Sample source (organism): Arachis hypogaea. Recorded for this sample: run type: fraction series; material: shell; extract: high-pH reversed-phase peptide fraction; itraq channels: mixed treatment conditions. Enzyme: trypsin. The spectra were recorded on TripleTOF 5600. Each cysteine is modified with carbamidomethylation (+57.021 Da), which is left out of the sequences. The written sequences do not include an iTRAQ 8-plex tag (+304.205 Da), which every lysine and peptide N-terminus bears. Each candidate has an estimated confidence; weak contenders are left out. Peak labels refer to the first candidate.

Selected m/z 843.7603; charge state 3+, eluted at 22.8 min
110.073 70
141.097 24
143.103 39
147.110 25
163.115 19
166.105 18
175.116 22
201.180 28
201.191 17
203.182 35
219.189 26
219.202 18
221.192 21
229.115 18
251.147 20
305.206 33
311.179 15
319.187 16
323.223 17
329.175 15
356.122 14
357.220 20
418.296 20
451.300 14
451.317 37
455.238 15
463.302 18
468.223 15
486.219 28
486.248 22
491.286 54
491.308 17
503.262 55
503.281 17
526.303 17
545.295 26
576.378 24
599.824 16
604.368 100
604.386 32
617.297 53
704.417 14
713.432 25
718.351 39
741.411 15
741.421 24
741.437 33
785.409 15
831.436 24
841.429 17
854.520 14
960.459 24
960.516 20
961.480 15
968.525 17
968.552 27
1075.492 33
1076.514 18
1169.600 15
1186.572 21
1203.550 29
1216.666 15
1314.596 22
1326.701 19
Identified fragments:
H immonium	110.073
y1	175.116
int. LH	251.147
a1	463.302
y5-NH3	486.219
b1	491.286
y5	503.262
b6-H2O²⁺	526.303
a2	576.378
b7²⁺	599.824
b2	604.368
y6	617.297
a3	713.432
y7	718.351
b3	741.437
b10²⁺	785.409
y8	831.436
b4	854.520
y9	960.459
b5	968.552
y10	1075.492
y11	1203.550
y12-NH3	1314.596
b8	1326.701
Proposed sequence: WLHLNTEQQDEITNPSGSR (very high, 99%)
Mods: only the fixed ones
Monoisotopic mass: 2528.2562 Da
Precursor error: +1.1 ppm
Explained intensity: 49%
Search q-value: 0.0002
Neutral mass: 2528.259 Da